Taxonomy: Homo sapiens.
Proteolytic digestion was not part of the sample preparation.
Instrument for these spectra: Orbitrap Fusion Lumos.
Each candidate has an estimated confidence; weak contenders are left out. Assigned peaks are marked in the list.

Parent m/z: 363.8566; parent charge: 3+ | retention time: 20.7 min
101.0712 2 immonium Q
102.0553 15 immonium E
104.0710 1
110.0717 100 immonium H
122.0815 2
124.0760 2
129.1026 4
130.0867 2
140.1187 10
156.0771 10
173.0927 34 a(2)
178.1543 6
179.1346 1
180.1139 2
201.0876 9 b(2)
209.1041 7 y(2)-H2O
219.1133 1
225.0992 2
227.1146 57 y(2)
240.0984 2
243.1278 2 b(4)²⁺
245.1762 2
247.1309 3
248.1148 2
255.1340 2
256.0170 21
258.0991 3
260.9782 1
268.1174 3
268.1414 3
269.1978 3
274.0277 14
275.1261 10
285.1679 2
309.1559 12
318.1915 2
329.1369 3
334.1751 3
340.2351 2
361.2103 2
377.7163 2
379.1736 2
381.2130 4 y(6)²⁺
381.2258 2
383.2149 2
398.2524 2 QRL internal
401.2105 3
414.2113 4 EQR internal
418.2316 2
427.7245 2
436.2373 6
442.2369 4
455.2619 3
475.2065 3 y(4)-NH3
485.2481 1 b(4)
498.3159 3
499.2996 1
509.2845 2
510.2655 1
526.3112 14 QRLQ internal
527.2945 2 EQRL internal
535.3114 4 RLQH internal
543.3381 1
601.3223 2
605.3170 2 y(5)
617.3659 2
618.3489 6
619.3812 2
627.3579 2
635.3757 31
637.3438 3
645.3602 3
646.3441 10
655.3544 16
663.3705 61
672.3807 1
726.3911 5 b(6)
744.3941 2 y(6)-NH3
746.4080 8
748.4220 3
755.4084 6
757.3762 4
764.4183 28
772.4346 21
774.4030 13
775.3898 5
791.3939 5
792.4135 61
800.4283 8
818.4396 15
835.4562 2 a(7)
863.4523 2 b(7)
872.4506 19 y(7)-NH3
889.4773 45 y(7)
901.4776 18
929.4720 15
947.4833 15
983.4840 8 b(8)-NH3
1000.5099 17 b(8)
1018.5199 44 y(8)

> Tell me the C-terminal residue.
A = alanine.

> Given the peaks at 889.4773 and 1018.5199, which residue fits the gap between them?
Gap of 129.0426 observed, consistent with residue mass 129.0426 for glutamate (E).

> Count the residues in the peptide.
9 amino acid residues.

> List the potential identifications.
{"AEQRLQHHA": "99%"}